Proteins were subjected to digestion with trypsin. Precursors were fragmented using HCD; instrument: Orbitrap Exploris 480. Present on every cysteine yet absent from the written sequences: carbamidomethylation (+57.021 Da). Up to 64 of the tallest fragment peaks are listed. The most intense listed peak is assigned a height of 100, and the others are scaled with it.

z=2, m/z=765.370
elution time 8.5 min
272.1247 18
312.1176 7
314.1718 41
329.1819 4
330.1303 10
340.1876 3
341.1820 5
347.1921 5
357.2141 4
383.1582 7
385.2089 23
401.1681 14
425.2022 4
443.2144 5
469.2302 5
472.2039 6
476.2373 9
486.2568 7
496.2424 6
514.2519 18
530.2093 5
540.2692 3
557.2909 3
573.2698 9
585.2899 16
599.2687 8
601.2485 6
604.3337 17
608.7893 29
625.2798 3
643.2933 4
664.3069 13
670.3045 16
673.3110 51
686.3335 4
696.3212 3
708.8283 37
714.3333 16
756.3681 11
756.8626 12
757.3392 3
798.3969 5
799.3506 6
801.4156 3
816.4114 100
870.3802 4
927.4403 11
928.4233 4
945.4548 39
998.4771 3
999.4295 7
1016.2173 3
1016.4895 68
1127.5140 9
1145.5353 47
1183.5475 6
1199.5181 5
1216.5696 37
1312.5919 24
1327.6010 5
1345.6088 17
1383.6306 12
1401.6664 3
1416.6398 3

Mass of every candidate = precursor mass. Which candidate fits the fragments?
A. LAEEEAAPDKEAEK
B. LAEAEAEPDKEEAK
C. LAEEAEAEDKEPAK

B, i.e. LAEAEAEPDKEEAK. A count of matched b and y ions gives 16 for A, 22 for B and 15 for C.

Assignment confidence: 0.99
Interpreted peaks:
y3	347.1921
y4	476.2373
y5	604.3337
y7	816.4114
y8	945.4548
y9	1016.4895
y10	1145.5353
y10(2+)	573.2698
y11	1216.5696
y11(2+)	608.7893
y12	1345.6088
y12(2+)	673.3110
y13	1416.6398
y13(2+)	708.8283
b3	314.1718
b4	385.2089
b5	514.2519
b6	585.2899
b7	714.3333
b11	1183.5475
b12	1312.5919
b13	1383.6306
y3-18	329.1819
y7-18	798.3969
y8-18	927.4403
y8-17	928.4233
y9-18	998.4771
y10-18	1127.5140
y12-18	1327.6010
y12-18(2+)	664.3069
b5-18	496.2424
b7-18	696.3212
a4	357.2141
a5	486.2568
a6	557.2909
a7	686.3335
prec-18(2+)	756.3681
prec-17(2+)	756.8626
int AEA	272.1247
int EAE-18	312.1176
int EAE	330.1303
int PDK	341.1820
int AEAE	401.1681
int PDKEE	599.2687
int PDKEEA	670.3045